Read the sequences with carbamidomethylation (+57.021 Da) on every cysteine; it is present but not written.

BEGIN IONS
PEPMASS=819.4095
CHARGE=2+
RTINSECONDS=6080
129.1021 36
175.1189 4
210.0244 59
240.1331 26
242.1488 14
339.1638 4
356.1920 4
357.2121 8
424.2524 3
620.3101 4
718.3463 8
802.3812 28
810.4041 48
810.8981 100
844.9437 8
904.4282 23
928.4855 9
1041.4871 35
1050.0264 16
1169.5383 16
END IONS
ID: QLNIQHWNTAEGAR (0.99)
Calculated mass: 1636.8070 Da
Precursor mass error: -1.6 ppm
Intensity explained: 56%
Backbone bonds with an ion: 7 of 13
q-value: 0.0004
Protein match: Predicted Zn-dependent peptidases (PP_5113, Q88CR7)
Species: Pseudomonas putida
Observed mass: 1636.804 Da
Order not fixed by the main ion series: Q1-L2, N8-A13
Peak identities: y1 (175.1189), y7 (718.3463), y8 (904.4282), y9 (1041.4871), y10 (1169.5383), b2 (242.1488), b3 (356.1920), b3-NH3 (339.1638), precursor-H2O++ (810.4041), precursor-NH3++ (810.8981)

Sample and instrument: In terms of species, the sample is from Pseudomonas putida KT2440. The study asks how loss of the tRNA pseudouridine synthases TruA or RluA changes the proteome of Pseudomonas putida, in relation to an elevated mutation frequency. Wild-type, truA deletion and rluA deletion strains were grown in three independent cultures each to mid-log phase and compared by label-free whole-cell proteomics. Recorded for this sample: strain: PaW85 (KT2440 isogenic); material: whole cells; genotype: wild type; medium: M9 glucose + casamino acids; time: mid-log phase. Digestion of the proteins employed trypsin. For these measurements the instrument was LTQ Orbitrap XL.